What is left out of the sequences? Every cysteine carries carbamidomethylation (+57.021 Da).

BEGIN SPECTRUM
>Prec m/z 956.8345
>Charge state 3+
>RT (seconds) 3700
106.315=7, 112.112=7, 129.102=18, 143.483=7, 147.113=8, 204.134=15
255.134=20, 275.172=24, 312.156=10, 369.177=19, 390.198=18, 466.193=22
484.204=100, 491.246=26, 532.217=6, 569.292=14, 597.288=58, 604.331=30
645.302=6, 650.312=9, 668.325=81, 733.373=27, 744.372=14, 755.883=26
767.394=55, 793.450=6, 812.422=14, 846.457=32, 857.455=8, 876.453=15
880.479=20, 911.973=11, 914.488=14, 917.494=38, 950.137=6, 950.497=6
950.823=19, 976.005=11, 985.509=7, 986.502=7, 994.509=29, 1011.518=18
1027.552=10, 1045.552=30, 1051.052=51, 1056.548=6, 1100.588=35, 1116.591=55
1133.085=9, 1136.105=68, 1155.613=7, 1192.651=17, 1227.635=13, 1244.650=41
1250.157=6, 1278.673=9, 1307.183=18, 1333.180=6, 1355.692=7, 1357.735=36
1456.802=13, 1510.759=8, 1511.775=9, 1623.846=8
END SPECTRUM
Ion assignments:
147.113: y1 +K
204.134: y2 +G
275.172: y3 +A
390.198: y4 +D
491.246: y5 +T
604.331: y6 +L
733.373: y7 +E
846.457: y8 +L
917.494: y9 +A
1045.552: y10 +Q
1116.591: y11 +A
1244.650: y12 +Q
1357.735: y13 +L
1456.802: y14 +V
914.488: y17^2 +QDK
994.509: y18^2 +C
1051.052: y19^2 +L
1100.588: y20^2 +V
1136.105: y21^2 +A
1192.651: y22^2 +I
1250.157: y23^2 +D
1278.673: y24^2 +G
1307.183: y25^2 +G
1133.085: b21^2
1333.180: b25^2
129.102: y1-H2O
1027.552: y10-H2O
985.509: y18-H2O^2
1355.692: y26-NH3^2
950.823: precursor-H2O^3
532.217: int CQDK
Best candidate: (+27.99)-LNGGDIAVLCQDKVLQAQALELTDAGK - toss-up, 40%; or other - toss-up, 60%
Measured neutral mass: 2867.482 Da

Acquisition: Organism of origin: Caenorhabditis elegans. Recorded for this sample: treatment: BS3 cross-linking; dose: 0.5 mM BS3; extract: in-gel trypsin digest of cross-linked bands. The digest was prepared with trypsin. Which instrument? Orbitrap Ascend.